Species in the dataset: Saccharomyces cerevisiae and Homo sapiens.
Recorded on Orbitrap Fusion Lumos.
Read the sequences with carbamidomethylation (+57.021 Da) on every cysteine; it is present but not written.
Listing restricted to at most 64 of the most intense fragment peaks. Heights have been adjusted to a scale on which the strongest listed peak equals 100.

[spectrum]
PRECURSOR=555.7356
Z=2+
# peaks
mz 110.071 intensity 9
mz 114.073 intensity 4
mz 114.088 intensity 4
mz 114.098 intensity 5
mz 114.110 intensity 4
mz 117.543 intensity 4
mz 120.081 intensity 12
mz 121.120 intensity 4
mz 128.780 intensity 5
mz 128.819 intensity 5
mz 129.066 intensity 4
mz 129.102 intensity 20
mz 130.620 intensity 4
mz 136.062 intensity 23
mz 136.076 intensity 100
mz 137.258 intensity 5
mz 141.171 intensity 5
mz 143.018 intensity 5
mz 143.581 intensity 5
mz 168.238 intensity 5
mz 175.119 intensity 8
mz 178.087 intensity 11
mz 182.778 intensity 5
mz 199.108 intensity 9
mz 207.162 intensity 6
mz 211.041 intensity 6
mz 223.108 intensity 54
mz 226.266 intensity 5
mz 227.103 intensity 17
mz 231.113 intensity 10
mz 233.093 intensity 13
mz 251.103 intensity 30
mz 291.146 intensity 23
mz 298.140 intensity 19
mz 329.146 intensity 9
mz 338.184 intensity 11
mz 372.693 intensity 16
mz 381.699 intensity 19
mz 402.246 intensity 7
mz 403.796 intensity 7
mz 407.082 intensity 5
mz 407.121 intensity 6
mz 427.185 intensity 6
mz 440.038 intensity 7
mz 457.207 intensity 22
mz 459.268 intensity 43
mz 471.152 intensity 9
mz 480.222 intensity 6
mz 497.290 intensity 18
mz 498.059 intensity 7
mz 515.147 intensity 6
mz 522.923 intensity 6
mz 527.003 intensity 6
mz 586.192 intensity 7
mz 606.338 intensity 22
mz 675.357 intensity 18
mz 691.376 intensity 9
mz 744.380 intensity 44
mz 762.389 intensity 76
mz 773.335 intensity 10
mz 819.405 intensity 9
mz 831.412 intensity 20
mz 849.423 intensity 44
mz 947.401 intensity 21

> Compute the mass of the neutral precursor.
Result 1109.457 Da; calc: (m/z − 1.00728) × 2.

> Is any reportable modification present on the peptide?
Yes, it is modified: phosphorylation on S4.

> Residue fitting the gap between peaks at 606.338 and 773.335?
Peak-to-peak difference 166.997; matches serine (S) with phosphorylation, residue mass 166.998.

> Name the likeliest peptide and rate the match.
  YSSS(ph)FGNIR (99%)

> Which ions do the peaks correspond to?
136.076 is imm. Y | 762.389 is y7-H3PO4 | 223.108 is a2 | 849.423 is y8-H3PO4 | 459.268 is y4 | 251.103 is b2 | 606.338 is y5 | 947.401 is y8 | 381.699 is y7-H3PO4++ | 675.357 is y6-H3PO4 | 233.093 is b2-H2O | 120.081 is imm. F | 338.184 is y6-H3PO4++ | 773.335 is y6 | 175.119 is y1 | 402.246 is y3